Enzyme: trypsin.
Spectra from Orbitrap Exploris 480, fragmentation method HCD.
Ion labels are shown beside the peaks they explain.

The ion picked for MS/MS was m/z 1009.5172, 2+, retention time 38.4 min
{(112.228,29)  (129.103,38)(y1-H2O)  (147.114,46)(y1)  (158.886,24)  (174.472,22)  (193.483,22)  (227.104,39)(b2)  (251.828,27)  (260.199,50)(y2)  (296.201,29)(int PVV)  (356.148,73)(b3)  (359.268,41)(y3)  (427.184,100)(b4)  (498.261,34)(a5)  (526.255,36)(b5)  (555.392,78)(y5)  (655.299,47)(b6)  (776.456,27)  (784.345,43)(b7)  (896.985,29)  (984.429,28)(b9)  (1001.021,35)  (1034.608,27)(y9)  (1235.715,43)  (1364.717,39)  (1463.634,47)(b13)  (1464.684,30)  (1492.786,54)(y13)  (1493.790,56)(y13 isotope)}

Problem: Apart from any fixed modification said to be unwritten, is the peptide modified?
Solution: No modifications to list.

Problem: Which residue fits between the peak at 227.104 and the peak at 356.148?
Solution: The separation is 129.044, consistent with glutamate (E) at residue mass 129.043.

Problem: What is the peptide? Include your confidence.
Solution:
* PEEAVEEAEKMGYPVVLK	confident

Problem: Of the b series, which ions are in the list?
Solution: b2, b3, b4, b5, b6, b7, b9 and b13.